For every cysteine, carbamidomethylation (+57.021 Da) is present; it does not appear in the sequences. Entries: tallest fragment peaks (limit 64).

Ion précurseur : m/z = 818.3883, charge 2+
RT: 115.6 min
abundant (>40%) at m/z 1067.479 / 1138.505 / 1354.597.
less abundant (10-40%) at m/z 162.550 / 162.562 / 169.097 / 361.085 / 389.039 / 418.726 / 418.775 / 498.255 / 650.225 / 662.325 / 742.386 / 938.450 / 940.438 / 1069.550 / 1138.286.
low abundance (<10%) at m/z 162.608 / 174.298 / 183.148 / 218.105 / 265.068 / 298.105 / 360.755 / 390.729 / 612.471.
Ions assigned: [(169.10, "b2+"), (498.26, "b5+"), (662.33, "y5+"), (938.45, "y7+"), (1067.48, "y8+"), (1138.51, "y9+"), (1354.60, "y11+")]
Top hit: APLSEAEFEEIMNR - 90%
Modified residues: none
Chemical formula: C70H110N18O25S
Theoretical neutral mass: 1634.7610 Da
Error: +0.6 ppm
Matched intensity: 57%
Bonds covered: 6 of 13
Order not shown by the fragments: A1-P2, S4-E5, F8-E9, E10-R14

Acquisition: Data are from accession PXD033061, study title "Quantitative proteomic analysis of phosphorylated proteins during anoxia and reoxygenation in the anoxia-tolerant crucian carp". The sample derives from Carassius carassius. Conditions of this sample: material: brain; extract: phosphopeptides (TiO2 enrichment). Protein digestion was performed with trypsin. Instrument: Q Exactive.